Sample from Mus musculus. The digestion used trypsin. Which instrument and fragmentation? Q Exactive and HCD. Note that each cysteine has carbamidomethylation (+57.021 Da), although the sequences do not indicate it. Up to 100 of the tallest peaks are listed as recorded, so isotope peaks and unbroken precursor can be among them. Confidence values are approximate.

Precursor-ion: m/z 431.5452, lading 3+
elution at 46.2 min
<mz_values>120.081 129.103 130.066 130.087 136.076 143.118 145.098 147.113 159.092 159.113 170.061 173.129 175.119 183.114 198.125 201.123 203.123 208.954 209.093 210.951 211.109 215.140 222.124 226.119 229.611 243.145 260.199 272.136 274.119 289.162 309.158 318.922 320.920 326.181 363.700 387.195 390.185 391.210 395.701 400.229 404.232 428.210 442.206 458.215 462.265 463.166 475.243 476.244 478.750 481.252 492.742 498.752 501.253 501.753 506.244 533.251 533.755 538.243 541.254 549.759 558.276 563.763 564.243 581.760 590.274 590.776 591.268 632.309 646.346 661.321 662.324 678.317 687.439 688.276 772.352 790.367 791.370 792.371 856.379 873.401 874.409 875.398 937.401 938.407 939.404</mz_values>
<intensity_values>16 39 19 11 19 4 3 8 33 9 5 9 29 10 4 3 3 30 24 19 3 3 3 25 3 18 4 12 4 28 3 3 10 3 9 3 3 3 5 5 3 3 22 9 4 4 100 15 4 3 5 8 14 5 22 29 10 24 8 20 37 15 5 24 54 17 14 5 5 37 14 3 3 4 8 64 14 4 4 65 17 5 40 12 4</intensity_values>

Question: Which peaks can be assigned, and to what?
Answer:
y1: 175.119
y2: 289.162
y3: 475.243
y4: 661.321
y5: 790.367
y6: 937.401
y7^2: 533.251
y8^2: 590.274
b5: 632.309
y2-17: 272.136
y3-17: 458.215
y3-17^2: 229.611
y5-18: 772.352
y6-64: 873.401
y7-64^2: 501.253
y8-64^2: 558.276
y8-17^2: 581.760
b2-17: 211.109
int. NK: 243.145
int. M[+15.9949]EW: 463.166
immonium W: 159.092
y3 isotope: 476.244
y7-64^2 isotope: 501.753
y7^2 isotope: 533.755
y8^2 isotope: 590.776
y4 isotope: 662.324
y5 isotope: 791.370
y5 2nd isotope: 792.371
y6-64 isotope: 874.409
y6 isotope: 938.407
y6 2nd isotope: 939.404

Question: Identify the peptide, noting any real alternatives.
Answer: INKM[+15.9949]EWWNR 99%

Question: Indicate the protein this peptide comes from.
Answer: Nuclear migration protein nudC (Nudc, O35685), residues 249 to 257.